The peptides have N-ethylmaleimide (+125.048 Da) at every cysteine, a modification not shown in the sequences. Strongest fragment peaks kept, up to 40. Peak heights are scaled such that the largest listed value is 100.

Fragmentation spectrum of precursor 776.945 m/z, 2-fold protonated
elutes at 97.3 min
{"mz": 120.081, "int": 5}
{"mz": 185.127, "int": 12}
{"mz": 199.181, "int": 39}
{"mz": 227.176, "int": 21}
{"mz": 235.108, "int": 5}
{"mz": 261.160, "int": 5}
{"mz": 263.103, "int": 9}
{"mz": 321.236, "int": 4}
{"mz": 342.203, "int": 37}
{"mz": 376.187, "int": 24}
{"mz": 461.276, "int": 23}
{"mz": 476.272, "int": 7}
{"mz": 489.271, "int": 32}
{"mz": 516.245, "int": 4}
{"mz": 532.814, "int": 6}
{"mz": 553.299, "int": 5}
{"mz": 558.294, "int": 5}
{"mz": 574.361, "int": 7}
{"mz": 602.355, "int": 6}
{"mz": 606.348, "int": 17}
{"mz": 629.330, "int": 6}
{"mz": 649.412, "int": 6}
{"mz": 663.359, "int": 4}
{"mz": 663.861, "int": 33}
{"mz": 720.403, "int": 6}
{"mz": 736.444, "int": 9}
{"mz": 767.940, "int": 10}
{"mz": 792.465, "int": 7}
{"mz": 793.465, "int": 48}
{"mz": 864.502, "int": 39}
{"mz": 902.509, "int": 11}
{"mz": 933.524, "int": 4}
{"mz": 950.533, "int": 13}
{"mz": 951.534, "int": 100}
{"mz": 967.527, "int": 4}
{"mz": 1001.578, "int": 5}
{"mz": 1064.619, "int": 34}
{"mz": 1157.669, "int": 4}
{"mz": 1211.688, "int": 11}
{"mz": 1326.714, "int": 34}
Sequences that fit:
* LIDFLSAGSTNLK[Label:13C(6)15N(2)]R[Label:13C(6)15N(4)] | 99%
Mods: a heavy SILAC label on K13 and a heavy SILAC label on R14; Chemical formula: C56[13C]12H115N13[15N]6O21; Monoisotopic mass: 1551.8740 Da; Backbone bonds with an ion: 11 of 13; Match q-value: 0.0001; Neutral mass: 1551.875 Da; Residues whose order the peaks leave open: T10-L12
Explained peaks:
imm F: 120.08
y1: 185.13
a2: 199.18
b2: 227.18
DF-CO internal: 235.11
FL internal: 261.16
DF internal: 263.10
y2: 321.24
b3: 342.20
IDF internal: 376.19
a4: 461.28
y9++: 476.27
b4: 489.27
y10++: 532.81
a5: 574.36
b5: 602.36
y11++: 606.35
y5: 649.41
y12++: 663.86
y13++: 720.40
y6: 736.44
precursor-H2O++: 767.94
y7: 793.47
y8: 864.50
y9-H2O: 933.52
y9: 951.53
y10: 1064.62
y11: 1211.69
y12: 1326.71

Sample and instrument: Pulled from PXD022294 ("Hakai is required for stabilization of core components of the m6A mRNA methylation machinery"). Material from Drosophila melanogaster was analysed. Digested with trypsin. Acquired on Q Exactive Plus with HCD.